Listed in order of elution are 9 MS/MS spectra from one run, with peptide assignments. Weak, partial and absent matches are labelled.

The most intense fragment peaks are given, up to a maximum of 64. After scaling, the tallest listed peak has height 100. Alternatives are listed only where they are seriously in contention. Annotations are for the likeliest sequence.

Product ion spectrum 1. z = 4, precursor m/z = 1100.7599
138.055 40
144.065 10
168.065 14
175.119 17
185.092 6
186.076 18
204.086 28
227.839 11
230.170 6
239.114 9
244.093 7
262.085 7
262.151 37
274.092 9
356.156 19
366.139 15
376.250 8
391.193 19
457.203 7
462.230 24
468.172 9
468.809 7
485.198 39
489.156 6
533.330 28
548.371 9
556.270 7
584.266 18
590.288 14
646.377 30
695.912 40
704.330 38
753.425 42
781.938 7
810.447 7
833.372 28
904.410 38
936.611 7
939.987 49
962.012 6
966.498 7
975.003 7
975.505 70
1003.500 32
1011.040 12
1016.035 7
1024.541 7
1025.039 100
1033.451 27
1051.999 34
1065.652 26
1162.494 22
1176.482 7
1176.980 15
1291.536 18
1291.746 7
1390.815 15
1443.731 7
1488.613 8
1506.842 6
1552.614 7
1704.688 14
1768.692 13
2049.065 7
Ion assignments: 175.119 = y1 +R, 262.151 = y2 +S, 391.193 = y3 +E, 462.230 = y4 +A, 590.288 = y5 +Q, 704.330 = y6 +N, 833.372 = y7 +E, 904.410 = y8 +A, 1033.451 = y9 +E, 1162.494 = y10 +E, 1291.536 = y11 +E, 1552.614 = y13 +NM[Oxidation], 1768.692 = y15 +SE, 1176.482 = y21++, 376.250 = b1 +[TMTpro]-A, 936.611 = b3 +K[TMTpro]Q, 468.809 = b3++, 1065.652 = b4 +E, 533.330 = b4++, 1291.746 = b6 +PE, 646.377 = b6++, 1390.815 = b7 +V, 695.912 = b7++, 753.425 = b8++ +N[Deamidated], 781.938 = b9++ +G, 810.447 = b10++ +G, 939.987 = b13++ +SGD, 975.505 = b14++ +A, 2049.065 = b15 +V, 1025.039 = b15++, 1488.613 = y13-CH4SO, 1704.688 = y15-CH4SO, 966.498 = b14-H2O++, 1016.035 = b15-H2O++, 185.092 = internal-PS, 244.093 = internal-NE, 262.085 = internal-NM[Oxidation], 356.156 = internal-PSGN, 485.198 = internal-PSGNE, 584.266 = internal-PSGNEV, 1176.980 = y21++ iso1
ID: [TMTpro]-AK[TMTpro]QEPEVN[Deamidated]GGSGDAVPSGNEVSENM[Oxidation]EEEAENQAESR
Probability: 99%
Next best: none found
Precursor error: -0.5 ppm
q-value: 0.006

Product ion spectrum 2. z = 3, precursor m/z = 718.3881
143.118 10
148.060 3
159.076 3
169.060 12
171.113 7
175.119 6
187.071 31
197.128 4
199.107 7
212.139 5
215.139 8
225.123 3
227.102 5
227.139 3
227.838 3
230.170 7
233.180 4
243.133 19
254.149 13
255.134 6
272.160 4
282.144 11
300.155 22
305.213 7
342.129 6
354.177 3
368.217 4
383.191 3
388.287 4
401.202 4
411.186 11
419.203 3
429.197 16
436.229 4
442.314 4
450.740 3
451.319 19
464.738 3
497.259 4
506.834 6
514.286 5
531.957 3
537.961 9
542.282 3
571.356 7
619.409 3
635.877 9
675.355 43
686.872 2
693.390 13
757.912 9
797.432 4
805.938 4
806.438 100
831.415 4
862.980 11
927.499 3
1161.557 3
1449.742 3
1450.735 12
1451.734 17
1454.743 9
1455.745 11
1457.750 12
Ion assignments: 451.319 = y1 +K[TMTpro], 442.314 = y2++ +K[TMTpro], 506.834 = y3++ +E, 571.356 = y4++ +E, 635.877 = y5++ +E, 693.390 = y6++ +D, 757.912 = y7++ +E, 806.438 = y8++ +P, 862.980 = y9++ +L, 927.499 = y10++ +E, 187.071 = b2 +EG, 300.155 = b3 +L, 429.197 = b4 +E, 542.282 = b5 +L, 797.432 = y8-H2O++, 169.060 = b2-H2O, 282.144 = b3-H2O, 411.186 = b4-H2O, 159.076 = a2, 272.160 = a3, 401.202 = a4, 514.286 = a5, 143.118 = internal-GL-CO, 171.113 = internal-GL, 199.107 = internal-PE-CO, 215.139 = internal-LE-CO, 225.123 = internal-LE-H2O, 227.102 = internal-PE, 243.133 = internal-LE, 342.129 = internal-PED, 305.213 = intact tag
ID: EGLELPEDEEEK[TMTpro]K[TMTpro]
Probability: 99%
Next best: none found
Precursor error: +1.3 ppm
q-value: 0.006

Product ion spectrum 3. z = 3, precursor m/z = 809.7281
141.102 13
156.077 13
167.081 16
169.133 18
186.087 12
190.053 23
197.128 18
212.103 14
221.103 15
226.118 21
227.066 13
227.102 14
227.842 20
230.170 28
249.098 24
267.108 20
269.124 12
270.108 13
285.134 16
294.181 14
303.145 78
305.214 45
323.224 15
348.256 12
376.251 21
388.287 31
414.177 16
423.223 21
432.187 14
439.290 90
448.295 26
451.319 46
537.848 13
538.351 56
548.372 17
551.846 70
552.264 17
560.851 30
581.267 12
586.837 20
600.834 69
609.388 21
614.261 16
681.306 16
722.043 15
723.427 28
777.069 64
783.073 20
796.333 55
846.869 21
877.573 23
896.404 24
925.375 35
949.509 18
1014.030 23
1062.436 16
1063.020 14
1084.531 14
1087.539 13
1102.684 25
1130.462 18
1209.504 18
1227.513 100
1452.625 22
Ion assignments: 303.145 = y2 +HF, 432.187 = y3 +E, 1130.462 = y9, 1227.513 = y10 +P, 614.261 = y10++, 1452.625 = y12 +PQ, 376.251 = b1 +[TMTpro]-A, 600.834 = b5++, 1063.020 = b13++, 285.134 = y2-H2O, 414.177 = y3-H2O, 1209.504 = y10-H2O, 877.573 = b3-H3PO4, 439.290 = b3-H3PO4++, 1102.684 = b5-H3PO4, 551.846 = b5-H3PO4++, 949.509 = b12-H3PO4++, 1014.030 = b13-H3PO4++, 348.256 = a1, 777.069 = precursor-H3PO4+++, 169.133 = internal-PV-CO, 197.128 = internal-PV, 226.118 = internal-PQ, 249.098 = internal-EH-H2O, 267.108 = internal-EH, 294.181 = internal-PPV, 423.223 = internal-PPVE, 552.264 = internal-PPVEE, 681.306 = internal-PPVEEE, 305.214 = intact tag
ID: [TMTpro]-AK[TMTpro]S[Phospho]PQPPVEEEDEHF
Probability: 90%
Next best: none found
Precursor error: -1.1 ppm
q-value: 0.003

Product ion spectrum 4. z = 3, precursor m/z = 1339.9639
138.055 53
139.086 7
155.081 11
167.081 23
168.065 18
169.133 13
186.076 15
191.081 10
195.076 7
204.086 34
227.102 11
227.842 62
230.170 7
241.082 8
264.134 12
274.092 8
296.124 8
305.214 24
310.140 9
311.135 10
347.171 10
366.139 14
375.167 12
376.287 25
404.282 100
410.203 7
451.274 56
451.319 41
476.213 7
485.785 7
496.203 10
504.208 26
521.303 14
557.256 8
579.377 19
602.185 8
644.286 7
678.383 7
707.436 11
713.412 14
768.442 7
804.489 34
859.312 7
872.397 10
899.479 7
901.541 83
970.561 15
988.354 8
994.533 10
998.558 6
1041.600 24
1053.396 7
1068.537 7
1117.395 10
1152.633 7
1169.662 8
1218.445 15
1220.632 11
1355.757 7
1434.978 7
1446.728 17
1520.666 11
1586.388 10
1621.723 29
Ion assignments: 451.319 = y1 +K[TMTpro], 579.377 = y2 +Q, 707.436 = y3 +Q, 804.489 = y4 +P, 901.541 = y5 +P, 451.274 = y5++, 1068.537 = y6 +S[Phospho], 404.282 = b1 +[TMTpro]-V, 713.412 = b4 +PPD, 899.479 = b6 +GE, 1520.666 = b11, 1621.723 = b12 +T, 970.561 = y6-H3PO4, 485.785 = y6-H3PO4++, 1041.600 = y7-H3PO4, 521.303 = y7-H3PO4++, 1169.662 = y8-H3PO4, 1355.757 = y10-H3PO4, 678.383 = y10-H3PO4++, 376.287 = a1, 155.081 = internal-PG, 310.140 = internal-PPD, 496.203 = internal-PPDGE, 557.256 = internal-PGSSVE, 305.214 = intact tag
ID: [TMTpro]-VPPDGESM[Oxidation]EEETPGSSVESLDASVQAS[Phospho]PPQQK[TMTpro] selected as M+1
Probability: 90%
Next best: none found
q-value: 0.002

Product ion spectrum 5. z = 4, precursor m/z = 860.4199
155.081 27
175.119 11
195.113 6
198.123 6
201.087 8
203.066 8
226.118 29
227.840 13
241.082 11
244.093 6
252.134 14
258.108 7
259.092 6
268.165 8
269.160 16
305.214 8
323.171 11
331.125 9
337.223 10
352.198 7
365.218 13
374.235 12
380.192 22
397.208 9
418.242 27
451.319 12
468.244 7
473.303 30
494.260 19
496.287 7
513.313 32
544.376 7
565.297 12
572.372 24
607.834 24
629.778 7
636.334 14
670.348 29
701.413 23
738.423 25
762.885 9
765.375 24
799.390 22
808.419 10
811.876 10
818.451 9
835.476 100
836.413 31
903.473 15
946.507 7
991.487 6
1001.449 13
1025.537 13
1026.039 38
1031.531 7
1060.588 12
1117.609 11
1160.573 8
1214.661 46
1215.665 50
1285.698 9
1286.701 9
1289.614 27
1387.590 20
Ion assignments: 175.119 = y1 +R, 513.313 = y4 +PLQ, 738.423 = y6 +PQ, 835.476 = y7 +P, 418.242 = y7++, 1060.588 = y9 +PQ, 1117.609 = y10 +G, 1214.661 = y11 +P, 607.834 = y11++, 1285.698 = y12 +A, 1025.537 = y20++, 670.348 = b3 +[TMTpro]-S[Phospho]VV, 799.390 = b4 +E, 1001.449 = b6 +SD, 1387.590 = b9 +QEE, 496.287 = y4-NH3, 818.451 = y7-NH3, 946.507 = y8-NH3, 473.303 = b2-H3PO4, 572.372 = b3-H3PO4, 701.413 = b4-H3PO4, 903.473 = b6-H3PO4, 1031.531 = b7-H3PO4, 1160.573 = b8-H3PO4, 1289.614 = b9-H3PO4, 155.081 = internal-PG, 195.113 = internal-PP, 198.123 = internal-PQ-CO, 201.087 = internal-EA, 203.066 = internal-SD, 226.118 = internal-PQ, 241.082 = internal-EE-H2O, 244.093 = internal-DQ, 252.134 = internal-PPG, 258.108 = internal-QE, 259.092 = internal-EE, 268.165 = internal-PGL, 323.171 = internal-PQP, 331.125 = internal-SDQ, 365.218 = internal-PPGL, 380.192 = internal-PGPQ, 397.208 = internal-PGLE, 468.244 = internal-PGLEA, 494.260 = internal-PPGLE, 565.297 = internal-PPGLEA, 305.214 = intact tag, 1026.039 = y20++ iso1, 1215.665 = y11 iso1, 1286.701 = y12 iso1
ID: [TMTpro]-S[Phospho]VVESDQEEPPGLEAAEAPGPQPPQPLQR selected as M+2
Probability: 99%
Next best: none found

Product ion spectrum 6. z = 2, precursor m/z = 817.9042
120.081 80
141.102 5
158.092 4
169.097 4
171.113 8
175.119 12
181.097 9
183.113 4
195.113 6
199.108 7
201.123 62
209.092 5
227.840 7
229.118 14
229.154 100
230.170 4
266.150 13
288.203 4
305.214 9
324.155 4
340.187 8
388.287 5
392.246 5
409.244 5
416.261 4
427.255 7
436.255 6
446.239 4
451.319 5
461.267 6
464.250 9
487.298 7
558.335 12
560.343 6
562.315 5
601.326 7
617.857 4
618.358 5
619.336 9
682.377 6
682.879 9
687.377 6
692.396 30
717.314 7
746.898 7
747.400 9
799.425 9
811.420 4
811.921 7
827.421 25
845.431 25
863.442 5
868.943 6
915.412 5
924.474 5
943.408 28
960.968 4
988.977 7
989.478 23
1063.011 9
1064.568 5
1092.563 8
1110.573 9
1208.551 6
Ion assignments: 229.154 = y2 +PL, 427.255 = y4 +PT, 692.396 = y7 +PPA, 392.246 = b1 +[TMTpro]-S, 717.314 = b4 +S[Phospho]TG, 943.408 = b6 +PE, 1208.551 = b9 +PPA, 409.244 = y4-H2O, 461.267 = b2-H3PO4, 562.315 = b3-H3PO4, 619.336 = b4-H3PO4, 845.431 = b6-H3PO4, 1110.573 = b9-H3PO4, 915.412 = a6, 266.150 = internal-PPA, 324.155 = internal-PEP, 464.250 = internal-PPAPT, 305.214 = intact tag
ID: [TMTpro]-SS[Phospho]TGPEPPAPTPL
Probability: 70%
Next best: [TMTpro]-SST[Phospho]GPEPPAPTPL 25%
Same sequence; the site is what is uncertain.

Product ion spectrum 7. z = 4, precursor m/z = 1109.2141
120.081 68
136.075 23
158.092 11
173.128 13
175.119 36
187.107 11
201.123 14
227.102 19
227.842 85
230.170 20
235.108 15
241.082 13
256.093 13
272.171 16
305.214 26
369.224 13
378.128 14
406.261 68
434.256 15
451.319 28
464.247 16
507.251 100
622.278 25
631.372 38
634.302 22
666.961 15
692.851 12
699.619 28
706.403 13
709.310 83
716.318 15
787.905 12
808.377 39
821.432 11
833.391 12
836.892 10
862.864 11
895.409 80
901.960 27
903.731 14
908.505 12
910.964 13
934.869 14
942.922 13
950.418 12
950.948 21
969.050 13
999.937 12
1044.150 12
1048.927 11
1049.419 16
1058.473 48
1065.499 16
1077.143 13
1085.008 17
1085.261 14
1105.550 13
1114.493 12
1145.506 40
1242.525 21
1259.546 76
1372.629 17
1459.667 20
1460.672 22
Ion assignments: 175.119 = y1 +R, 507.251 = y5, 622.278 = y6 +D, 709.310 = y7 +S, 808.377 = y8 +V, 895.409 = y9 +S, 1058.473 = y10 +Y, 1145.506 = y11 +S, 1259.546 = y12 +N, 1372.629 = y13 +I, 1459.667 = y14 +S, 934.869 = b9++, 1048.927 = b11++ +LD, 699.619 = b11+++, 158.092 = y1-NH3, 999.937 = b11-H3PO4++, 173.128 = internal-SI-CO, 187.107 = internal-SV, 201.123 = internal-SI, 378.128 = internal-DFD, 120.081 = immonium F, 136.075 = immonium Y, 305.214 = intact tag, 1460.672 = y14 iso1
ID: [TMTpro]-K[TMTpro]RS[Phospho]S[Phospho]S[Phospho]EDDDLDVESDFDDASINSYSVSDGSTSR
Probability: 75%
Next best: another sequence or form 25%

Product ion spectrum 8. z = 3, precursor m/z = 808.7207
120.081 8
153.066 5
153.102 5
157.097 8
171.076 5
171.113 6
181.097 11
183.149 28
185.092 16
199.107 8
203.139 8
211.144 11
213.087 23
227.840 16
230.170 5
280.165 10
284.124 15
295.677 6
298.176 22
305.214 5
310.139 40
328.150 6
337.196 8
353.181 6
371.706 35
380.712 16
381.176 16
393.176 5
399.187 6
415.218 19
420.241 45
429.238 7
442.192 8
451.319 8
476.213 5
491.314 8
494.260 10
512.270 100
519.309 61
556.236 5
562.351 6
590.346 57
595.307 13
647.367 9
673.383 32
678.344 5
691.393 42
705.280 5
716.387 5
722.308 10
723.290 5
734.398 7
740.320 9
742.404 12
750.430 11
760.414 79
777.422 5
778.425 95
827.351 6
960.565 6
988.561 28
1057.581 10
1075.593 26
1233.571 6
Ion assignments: 203.139 = y2 +AL, 415.218 = y4 +PD, 512.270 = y5 +P, 420.241 = b1 +[TMTpro]-D, 519.309 = b2 +V, 590.346 = b3 +A, 691.393 = b4 +T, 778.425 = b5 +S, 988.561 = b7 +PI, 1075.593 = b8 +S, 494.260 = y5-H2O, 595.307 = y6-H3PO4, 673.383 = b4-H2O, 760.414 = b5-H2O, 1057.581 = b8-H2O, 491.314 = a2, 562.351 = a3, 750.430 = a5, 960.565 = a7, 157.097 = internal-SP-CO, 171.113 = internal-VA, 181.097 = internal-PT-H2O, 183.149 = internal-PI-CO, 185.092 = internal-SP, 199.107 = internal-PT, 211.144 = internal-PI, 213.087 = internal-PD, 280.165 = internal-SPI-H2O, 284.124 = internal-PDA, 298.176 = internal-SPI, 310.139 = internal-PPD, 328.150 = internal-PTE, 381.176 = internal-PPDA, 442.192 = internal-PTEN, 556.236 = internal-PTENN, 305.214 = intact tag
ID: [TMTpro]-DVATSPISPTENNTT[Phospho]PPDAL
Probability: 80%
Next best: [TMTpro]-DVATSPISPT[Phospho]ENNTTPPDAL 10%; [TMTpro]-DVATSPISPTENNT[Phospho]TPPDAL 5%
Same sequence; the site is what is uncertain.

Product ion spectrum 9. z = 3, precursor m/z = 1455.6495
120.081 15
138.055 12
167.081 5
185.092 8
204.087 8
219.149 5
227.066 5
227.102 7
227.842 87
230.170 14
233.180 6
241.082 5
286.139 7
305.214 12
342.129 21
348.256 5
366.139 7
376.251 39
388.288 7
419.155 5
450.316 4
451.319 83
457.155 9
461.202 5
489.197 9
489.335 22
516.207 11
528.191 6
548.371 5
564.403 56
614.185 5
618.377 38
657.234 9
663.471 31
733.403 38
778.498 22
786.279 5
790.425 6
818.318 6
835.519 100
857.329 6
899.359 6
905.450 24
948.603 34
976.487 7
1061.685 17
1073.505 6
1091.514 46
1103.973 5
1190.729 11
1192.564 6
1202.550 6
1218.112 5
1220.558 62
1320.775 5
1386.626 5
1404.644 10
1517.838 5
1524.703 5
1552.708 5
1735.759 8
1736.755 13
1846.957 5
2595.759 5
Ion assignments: 451.319 = y1 +K[TMTpro], 564.403 = y2 +L, 663.471 = y3 +V, 778.498 = y4 +D, 835.519 = y5 +G, 948.603 = y6 +L, 1061.685 = y7 +L, 1190.729 = y8 +E, 376.251 = b1 +[TMTpro]-A, 489.335 = b2 +L, 618.377 = b3 +E, 733.403 = b4 +N[Deamidated], 790.425 = b5 +G, 905.450 = b6 +D, 976.487 = b7 +A, 1091.514 = b8 +D, 1220.558 = b9 +E, 1517.838 = y11-H3PO4, 1846.957 = y14-H3PO4, 1073.505 = b8-H2O, 1202.550 = b9-H2O, 1386.626 = b11-H3PO4, 1735.759 = b14-H3PO4, 348.256 = a1, 1192.564 = a9, 227.102 = internal-EP, 286.139 = internal-LGD, 342.129 = internal-DEP, 457.155 = internal-DPED, 489.197 = internal-PEDF, 614.185 = internal-PS[Phospho]FSD, 120.081 = immonium F, 305.214 = intact tag, 1736.755 = b14-H3PO4 iso1
ID: [TMTpro]-ALEN[Deamidated]GDADEPS[Phospho]FSDPEDFVDDVS[Phospho]EEELLGDVLK[TMTpro]
Probability: 90%
Next best: none found
Precursor error: +1.4 ppm

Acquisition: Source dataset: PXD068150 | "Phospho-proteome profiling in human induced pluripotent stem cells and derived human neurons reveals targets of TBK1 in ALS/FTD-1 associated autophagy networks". Sample species: Homo sapiens. Enzyme: trypsin. The method of fragmentation was HCD.